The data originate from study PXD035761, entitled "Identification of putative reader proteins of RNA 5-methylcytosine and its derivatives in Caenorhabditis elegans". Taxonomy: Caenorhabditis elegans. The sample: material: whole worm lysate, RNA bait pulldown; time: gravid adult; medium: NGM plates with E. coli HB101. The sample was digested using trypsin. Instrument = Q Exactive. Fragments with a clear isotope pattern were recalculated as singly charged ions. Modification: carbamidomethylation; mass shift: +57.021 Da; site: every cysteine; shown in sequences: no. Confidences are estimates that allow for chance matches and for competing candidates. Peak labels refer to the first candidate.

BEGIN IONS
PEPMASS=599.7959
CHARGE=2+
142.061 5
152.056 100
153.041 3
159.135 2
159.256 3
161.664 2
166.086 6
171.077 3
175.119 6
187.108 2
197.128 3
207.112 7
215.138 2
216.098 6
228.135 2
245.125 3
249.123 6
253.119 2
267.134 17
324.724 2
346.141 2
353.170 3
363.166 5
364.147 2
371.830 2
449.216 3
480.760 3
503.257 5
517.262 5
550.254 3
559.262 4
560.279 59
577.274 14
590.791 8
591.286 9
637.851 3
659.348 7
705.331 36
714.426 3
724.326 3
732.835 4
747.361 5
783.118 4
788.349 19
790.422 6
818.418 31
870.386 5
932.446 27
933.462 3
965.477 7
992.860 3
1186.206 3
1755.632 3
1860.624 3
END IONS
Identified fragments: y1+ 166.086 | y2-H2O+ 249.123 | y2+ 267.134 | b5++ 353.170 | y3-H2O+ 363.166 | y3-NH3+ 364.147 | b3+ 449.216 | b8++ 517.262 | b4-H2O+ 559.262 | b4+ 577.274 | precursor-H2O++ 590.791 | precursor-NH3++ 591.286 | b5+ 705.331 | a6+ 790.422 | b6+ 818.418 | b7+ 932.446
Candidate: RYEQQLNTF, 99%
Precursor error: -0.5 ppm | Explained intensity: 37% | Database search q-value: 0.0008 | Source protein: Acetyl-CoA carboxylase (pod-2, H2L0M0) | Protein positions: 2148-2156 | Precursor neutral mass: 1197.577 Da